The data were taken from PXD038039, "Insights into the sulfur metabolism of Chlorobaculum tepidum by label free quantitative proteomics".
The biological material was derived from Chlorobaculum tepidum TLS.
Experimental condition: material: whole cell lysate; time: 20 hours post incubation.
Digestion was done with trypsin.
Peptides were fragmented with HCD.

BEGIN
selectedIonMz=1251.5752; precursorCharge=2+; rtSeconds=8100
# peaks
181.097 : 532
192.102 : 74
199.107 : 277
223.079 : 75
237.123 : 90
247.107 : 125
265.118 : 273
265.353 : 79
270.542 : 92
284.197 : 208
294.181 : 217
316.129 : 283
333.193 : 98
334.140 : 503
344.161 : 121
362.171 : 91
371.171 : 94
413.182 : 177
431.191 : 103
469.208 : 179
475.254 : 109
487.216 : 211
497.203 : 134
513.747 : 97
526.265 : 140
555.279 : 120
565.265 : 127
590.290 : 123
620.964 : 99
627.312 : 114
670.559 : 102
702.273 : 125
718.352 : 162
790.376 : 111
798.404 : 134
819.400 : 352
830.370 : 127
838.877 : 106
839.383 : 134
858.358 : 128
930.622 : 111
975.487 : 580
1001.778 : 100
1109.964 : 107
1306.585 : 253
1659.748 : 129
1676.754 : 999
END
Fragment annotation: {"y2+ +WK": 333.193, "y4+ +EQ": 590.290, "y5+ +Q": 718.352, "y6+ +T": 819.400, "y8+ +GV": 975.487, "y11+ +SED": 1306.585, "y14+ +PSW": 1676.754, "y14++": 838.877, "b2+ +YT": 265.118, "y14-NH3++": 830.370, "b2-H2O+": 247.107, "b3-H2O+": 334.140, "b4-H2O+": 497.203, "a2+": 237.123, "int(PT-H2O)": 181.097, "int(PT)": 199.107, "int(YPT-H2O)": 344.161, "int(YPT)": 362.171, "int(PSW)": 371.171, "int(YPTI)": 475.254, "int(TQEQ)": 487.216, "int(PSWSED)": 702.273, "y14++ 13C": 839.383}
Top candidate: YTSYPTIPSWSEDGVTQEQWK [fairly confident, 90%]
Modified residues: none; Molecular formula: C114H160N26O38; Calculated monoisotopic mass: 2501.1387 Da; Precursor error: -1.1 ppm; Matched intensity: 64%; Protein match: Coproporphyrinogen-III oxidase (hemN, Q8KFF5); Species: Chlorobaculum tepidum; Residues whose order the peaks leave open: Y1-T2, S3-I7, P8-W10, S11-D13, G14-V15, E18-Q19, W20-K21